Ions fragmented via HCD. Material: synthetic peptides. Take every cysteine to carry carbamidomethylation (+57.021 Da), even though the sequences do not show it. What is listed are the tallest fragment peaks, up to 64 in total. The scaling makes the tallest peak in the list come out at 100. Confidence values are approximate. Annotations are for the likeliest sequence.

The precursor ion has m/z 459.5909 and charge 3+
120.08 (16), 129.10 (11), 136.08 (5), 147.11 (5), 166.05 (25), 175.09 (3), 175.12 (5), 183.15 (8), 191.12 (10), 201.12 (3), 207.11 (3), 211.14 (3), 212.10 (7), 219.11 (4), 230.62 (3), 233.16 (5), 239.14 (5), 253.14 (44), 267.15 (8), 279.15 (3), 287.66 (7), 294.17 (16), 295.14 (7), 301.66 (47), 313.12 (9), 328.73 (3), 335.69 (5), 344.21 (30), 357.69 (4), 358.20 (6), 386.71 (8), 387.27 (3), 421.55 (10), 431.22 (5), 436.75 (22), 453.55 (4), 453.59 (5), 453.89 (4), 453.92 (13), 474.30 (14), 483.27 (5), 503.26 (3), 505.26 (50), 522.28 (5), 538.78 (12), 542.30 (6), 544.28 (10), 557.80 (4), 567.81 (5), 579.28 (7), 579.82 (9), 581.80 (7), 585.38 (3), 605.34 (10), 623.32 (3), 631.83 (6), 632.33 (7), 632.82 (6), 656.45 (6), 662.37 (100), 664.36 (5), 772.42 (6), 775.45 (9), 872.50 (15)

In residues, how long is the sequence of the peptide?
It has 12 residues.

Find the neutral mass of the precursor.
The m/z less the proton mass (1.00728), all multiplied by 3, is 1375.751 Da.

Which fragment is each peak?
175.12 y1+ | 387.27 y3+ | 474.30 y4+ | 605.34 y5+ | 662.37 y6+ | 775.45 y7+ | 872.50 y8+ | 436.75 y8++ | 542.30 y10++ | 294.17 b2+ | 505.26 b4+ | 253.14 b4++ | 301.66 b5++ | 358.20 b6++ | 772.42 b7+ | 386.71 b7++ | 453.59 prec-H2O+++ | 453.92 prec-NH3+++ | 183.15 internal PL-CO | 211.14 internal PL | 212.10 internal PN

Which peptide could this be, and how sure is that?
  RHPNPLGMSVLR 0.99

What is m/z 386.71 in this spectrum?
The ion b7++ accounts for m/z 386.71: the first 7 residues (RHPNPLG), charge 2+.